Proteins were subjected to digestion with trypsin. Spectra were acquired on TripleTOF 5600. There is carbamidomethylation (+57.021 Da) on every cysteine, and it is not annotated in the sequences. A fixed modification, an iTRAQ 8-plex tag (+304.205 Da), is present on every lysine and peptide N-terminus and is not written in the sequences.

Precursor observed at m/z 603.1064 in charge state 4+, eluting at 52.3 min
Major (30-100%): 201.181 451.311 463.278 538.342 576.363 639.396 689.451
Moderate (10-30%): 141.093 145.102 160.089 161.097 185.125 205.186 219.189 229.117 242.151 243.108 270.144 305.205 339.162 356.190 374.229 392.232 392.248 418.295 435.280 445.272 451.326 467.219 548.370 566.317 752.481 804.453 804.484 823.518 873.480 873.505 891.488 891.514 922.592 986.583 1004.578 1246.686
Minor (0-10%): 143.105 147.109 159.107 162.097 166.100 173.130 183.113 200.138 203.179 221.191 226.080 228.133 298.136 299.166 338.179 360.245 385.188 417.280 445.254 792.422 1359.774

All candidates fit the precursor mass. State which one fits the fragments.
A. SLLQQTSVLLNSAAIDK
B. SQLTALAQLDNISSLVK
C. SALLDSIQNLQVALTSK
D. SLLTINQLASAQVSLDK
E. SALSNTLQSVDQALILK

It is C, SALLDSIQNLQVALTSK.

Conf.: near certain
Annotation: b3 = 576.363; b2 = 463.278; y3 = 639.396; y1 = 451.311; b4 = 689.451; y2 = 538.342; b5 = 804.484; b6-H2O = 873.505; a3 = 548.370; b6 = 891.514; b2-H2O = 445.272; y4 = 752.481; b1 = 392.248; IQ internal = 242.151; a2 = 435.280; y5 = 823.518; IQN internal = 356.190; QN internal = 243.108; b7-H2O = 986.583; b7 = 1004.578; LD internal = 229.117; y6 = 922.592; b9 = 1246.686; NL-CO internal = 200.138; NL internal = 228.133; b10 = 1359.774